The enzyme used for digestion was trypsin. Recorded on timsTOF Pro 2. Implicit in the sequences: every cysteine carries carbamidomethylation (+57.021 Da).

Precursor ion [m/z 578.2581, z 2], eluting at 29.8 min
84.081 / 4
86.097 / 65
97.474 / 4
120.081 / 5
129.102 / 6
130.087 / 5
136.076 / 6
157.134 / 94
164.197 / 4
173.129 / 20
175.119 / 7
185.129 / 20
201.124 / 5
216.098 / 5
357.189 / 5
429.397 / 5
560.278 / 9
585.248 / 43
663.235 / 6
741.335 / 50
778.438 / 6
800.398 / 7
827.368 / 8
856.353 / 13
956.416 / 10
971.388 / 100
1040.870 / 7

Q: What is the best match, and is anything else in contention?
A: AIDDGVSCYR
Confidence: 0.99
Other possibilities: nothing close

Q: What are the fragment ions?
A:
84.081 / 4 [unknown]
86.097 / 65 [L/I immonium]
97.474 / 4 [unknown]
120.081 / 5 [unknown]
129.102 / 6 [unknown]
130.087 / 5 [unknown]
136.076 / 6 [Y immonium]
157.134 / 94 [a2]
164.197 / 4 [unknown]
173.129 / 20 [unknown]
175.119 / 7 [y1]
185.129 / 20 [b2]
201.124 / 5 [unknown]
216.098 / 5 [unknown]
357.189 / 5 [unknown]
429.397 / 5 [unknown]
560.278 / 9 [unknown]
585.248 / 43 [y4]
663.235 / 6 [unknown]
741.335 / 50 [y6]
778.438 / 6 [unknown]
800.398 / 7 [unknown]
827.368 / 8 [unknown]
856.353 / 13 [unknown]
956.416 / 10 [unknown]
971.388 / 100 [y8]
1040.870 / 7 [unknown]

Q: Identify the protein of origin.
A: T-complex protein 1 subunit alpha (GSPATT00009159001, A0CPQ0), residues 389 to 398; it is shared, with other genes numbering 3.

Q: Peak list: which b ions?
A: b2.

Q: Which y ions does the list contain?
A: y1, y4, y6 and y8.

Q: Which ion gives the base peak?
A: The peak at m/z 971.388 is assigned to y8, which represents the last 8 residues (DDGVSCYR), charge 1+.